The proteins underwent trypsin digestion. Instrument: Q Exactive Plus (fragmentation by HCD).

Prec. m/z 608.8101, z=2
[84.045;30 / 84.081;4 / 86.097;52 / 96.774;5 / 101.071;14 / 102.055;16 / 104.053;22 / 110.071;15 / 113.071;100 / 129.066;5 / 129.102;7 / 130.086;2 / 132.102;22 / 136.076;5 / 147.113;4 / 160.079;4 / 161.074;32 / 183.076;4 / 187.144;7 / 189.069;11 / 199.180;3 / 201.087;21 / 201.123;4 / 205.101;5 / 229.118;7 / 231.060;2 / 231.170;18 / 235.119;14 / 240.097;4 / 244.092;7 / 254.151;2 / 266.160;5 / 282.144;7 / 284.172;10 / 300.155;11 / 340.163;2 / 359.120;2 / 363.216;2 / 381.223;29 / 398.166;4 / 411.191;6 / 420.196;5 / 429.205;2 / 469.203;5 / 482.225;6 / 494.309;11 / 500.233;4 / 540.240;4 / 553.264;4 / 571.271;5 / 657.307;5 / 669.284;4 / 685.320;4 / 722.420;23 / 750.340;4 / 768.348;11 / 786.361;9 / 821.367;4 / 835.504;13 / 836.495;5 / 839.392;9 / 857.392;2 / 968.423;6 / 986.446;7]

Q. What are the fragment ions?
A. 132.102 = y1 +I, 231.170 = y2 +V, 201.087 = b2 +EA, 300.155 = b3 +V, 500.233 = b5 +EA, 571.271 = b6 +A, 685.320 = b8 +GG, 786.361 = b9 +T, 857.392 = b10 +A, 986.446 = b11 +E, 183.076 = b2-18, 282.144 = b3-18, 411.191 = b4-18, 482.225 = b5-18, 553.264 = b6-18, 768.348 = b9-18, 839.392 = b10-18, 968.423 = b11-18, 102.055 = a1, 84.045 = immonium E-18, 86.097 = immonium L/I

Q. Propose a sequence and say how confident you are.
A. EAVEAAGGTAEVI, 90%

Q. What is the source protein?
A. Large ribosomal subunit protein uL15 (rplO, P19946, Bacillus subtilis), residues 134 to 146.

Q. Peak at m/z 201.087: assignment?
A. The signal at m/z 201.087 is annotated b2: the first 2 residues (EA), charge 1+.

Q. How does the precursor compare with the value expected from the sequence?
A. Theoretical m/z 608.8064; mass error +6.0 ppm.